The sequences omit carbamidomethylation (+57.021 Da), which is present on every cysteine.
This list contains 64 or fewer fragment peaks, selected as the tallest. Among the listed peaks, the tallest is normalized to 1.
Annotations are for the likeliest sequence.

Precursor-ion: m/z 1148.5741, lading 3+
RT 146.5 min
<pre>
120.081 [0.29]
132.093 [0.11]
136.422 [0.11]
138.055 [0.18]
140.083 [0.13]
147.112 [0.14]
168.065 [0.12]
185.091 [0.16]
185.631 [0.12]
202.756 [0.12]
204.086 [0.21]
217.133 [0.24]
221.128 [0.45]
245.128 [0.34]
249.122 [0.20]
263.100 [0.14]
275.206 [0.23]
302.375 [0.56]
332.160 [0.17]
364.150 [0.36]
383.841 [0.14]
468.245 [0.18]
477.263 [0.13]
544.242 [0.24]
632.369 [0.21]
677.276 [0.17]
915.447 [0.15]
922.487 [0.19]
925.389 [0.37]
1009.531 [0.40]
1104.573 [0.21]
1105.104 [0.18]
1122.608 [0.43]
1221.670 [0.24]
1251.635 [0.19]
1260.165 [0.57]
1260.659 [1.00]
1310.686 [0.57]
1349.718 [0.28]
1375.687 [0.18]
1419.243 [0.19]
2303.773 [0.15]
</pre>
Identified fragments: 147.112 y1 +K, 275.206 y2 +K, 477.263 y4 +SD, 922.487 y8, 1009.531 y9 +S, 1122.608 y10 +I, 1221.670 y11 +V, 1349.718 y12 +Q, 1104.573 y21++, 1260.165 y24++ +PVD, 1310.686 y25++ +T, 249.122 b2 +TF, 364.150 b3 +D, 925.389 b8, 1251.635 y24-NH3++, 677.276 b6-H2O, 221.128 a2, 217.133 int PF-CO, 245.128 int PF, 263.100 int FD, 332.160 int PFS, 468.245 int PVDGV, 120.081 F immonium, 1260.659 y24++ iso1
Candidates:
1. TFDPFSETPVDGVIAATCSVQVISGQFLSDKK | highly likely, 90%
Mods: only the fixed ones
Formula: C153H239N37O51S
Error: +1.1 ppm
Cleavages seen: 13 of 31
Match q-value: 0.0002

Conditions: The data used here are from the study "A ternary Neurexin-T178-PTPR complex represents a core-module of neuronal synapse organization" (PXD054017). The study's record names Mus musculus and Rattus norvegicus. Protein digestion was performed with trypsin. Fragmentation: HCD.